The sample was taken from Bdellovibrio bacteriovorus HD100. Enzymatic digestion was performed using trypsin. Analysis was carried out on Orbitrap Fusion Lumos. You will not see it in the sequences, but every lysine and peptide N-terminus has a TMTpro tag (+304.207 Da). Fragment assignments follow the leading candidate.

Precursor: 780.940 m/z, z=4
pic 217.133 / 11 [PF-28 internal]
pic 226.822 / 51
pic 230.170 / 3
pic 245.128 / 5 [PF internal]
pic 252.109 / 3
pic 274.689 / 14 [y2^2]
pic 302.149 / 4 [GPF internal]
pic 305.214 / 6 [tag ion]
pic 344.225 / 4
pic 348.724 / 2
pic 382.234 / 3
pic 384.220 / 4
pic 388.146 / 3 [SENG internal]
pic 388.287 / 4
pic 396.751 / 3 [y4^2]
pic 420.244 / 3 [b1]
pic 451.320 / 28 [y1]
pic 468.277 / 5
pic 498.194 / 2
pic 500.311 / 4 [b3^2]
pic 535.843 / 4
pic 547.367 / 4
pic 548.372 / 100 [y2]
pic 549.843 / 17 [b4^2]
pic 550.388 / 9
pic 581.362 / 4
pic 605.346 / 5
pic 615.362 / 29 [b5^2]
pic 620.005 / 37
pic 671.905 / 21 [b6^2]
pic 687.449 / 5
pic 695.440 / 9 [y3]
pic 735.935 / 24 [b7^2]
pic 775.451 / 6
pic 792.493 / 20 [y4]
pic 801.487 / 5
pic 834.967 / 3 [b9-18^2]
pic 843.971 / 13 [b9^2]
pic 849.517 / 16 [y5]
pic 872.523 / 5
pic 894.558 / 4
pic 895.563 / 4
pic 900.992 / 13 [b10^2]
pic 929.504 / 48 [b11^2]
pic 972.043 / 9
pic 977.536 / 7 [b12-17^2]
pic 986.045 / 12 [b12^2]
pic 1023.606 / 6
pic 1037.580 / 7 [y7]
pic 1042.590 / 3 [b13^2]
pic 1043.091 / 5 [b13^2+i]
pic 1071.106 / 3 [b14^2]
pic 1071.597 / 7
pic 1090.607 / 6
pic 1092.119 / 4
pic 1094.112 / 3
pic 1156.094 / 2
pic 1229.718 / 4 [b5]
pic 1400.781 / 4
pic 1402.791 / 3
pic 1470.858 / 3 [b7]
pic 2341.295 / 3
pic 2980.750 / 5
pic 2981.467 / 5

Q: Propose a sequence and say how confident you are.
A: DKFVMLQSENGLLGMGPFPK 99%
Apparently also in the isolation window: YLTVIEQGFLANHVK [z=3] - y2 (550.388) | b2 (581.362) | y3 (687.449) | y4 (801.487) | y5 (872.523) | b5 (894.558) | b6 (1023.606)